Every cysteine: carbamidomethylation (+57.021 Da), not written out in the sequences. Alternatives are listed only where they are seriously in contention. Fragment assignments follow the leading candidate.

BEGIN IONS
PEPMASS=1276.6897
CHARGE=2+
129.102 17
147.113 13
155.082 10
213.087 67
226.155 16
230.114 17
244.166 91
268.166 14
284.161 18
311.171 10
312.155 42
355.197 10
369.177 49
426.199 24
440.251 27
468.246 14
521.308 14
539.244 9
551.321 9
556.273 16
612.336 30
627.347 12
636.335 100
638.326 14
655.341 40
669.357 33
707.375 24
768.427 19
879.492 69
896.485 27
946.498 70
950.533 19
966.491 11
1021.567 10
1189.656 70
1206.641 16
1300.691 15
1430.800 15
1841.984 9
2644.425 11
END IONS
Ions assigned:
ion	m/z
y1 +K	147.113
y2 +P	244.166
y6	612.336
y7 +G	669.357
y9 +PL	879.492
y10 +A	950.533
y11 +A	1021.567
y13 +PA	1189.656
y15 +IQ	1430.800
b4	369.177
b5 +V	468.246
y4-H2O	440.251
y14-NH3	1300.691
a2	129.102
a3	226.155
int. PG	155.082
int. PD	213.087
int. PGL	268.166
int. PAAA	311.171
int. VPD	312.155
int. PGLS	355.197
int. PAAAPL	521.308
int. PGLSSN	556.273
Assignment: GVPDVPGLSSNVIQPAAAPLGPGVDPK (very likely)
Modifications: none
Chemical formula: C114H186N30O36
Theoretical neutral mass: 2551.3646 Da
Bonds covered: 11 of 26
Measured neutral mass: 2551.365 Da

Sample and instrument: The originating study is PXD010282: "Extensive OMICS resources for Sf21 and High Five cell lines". The study covers Spodoptera frugiperda and Trichoplusia ni. Experimental condition: strain: Sf21; material: cells; extract: tryptic peptides, high pH reversed-phase prefractionated; method: MaxQuant Andromeda peak list, HCD FTMS. Cleaved with trypsin. Fragments with a clear isotope pattern were recalculated as singly charged ions.